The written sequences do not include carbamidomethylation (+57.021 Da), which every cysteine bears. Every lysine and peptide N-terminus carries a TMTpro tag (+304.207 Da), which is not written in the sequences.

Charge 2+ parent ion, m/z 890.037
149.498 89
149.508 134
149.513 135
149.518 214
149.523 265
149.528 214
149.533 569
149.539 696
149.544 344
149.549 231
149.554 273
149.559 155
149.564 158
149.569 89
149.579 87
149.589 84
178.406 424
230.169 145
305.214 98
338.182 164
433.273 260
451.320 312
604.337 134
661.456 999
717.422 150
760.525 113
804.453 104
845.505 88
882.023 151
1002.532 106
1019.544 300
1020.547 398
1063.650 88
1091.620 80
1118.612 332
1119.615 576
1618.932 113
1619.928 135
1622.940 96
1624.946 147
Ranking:
  QGNLSSQVPLK: confident
Monoisotopic mass: 1778.0547 Da
Explained intensity: 30%
Source protein: DNA-dependent protein kinase catalytic subunit (PRKDC, P78527)
Fragment annotation: 305.214 whole tag; 433.273 b1; 451.320 y1; 604.337 b3; 661.456 y3; 717.422 b4; 760.525 y4; 804.453 b5; 1019.544 b7; 1118.612 b8

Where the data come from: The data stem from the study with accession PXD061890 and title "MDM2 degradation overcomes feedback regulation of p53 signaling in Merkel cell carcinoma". Organism: Homo sapiens. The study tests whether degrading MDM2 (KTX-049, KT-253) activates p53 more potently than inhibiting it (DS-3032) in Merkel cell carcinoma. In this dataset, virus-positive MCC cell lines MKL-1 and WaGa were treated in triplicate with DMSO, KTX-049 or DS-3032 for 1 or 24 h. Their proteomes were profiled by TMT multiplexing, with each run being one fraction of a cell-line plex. Proteins were proteolysed with trypsin. The mass spectrometer used was Orbitrap Fusion Lumos, with HCD as the fragmentation method.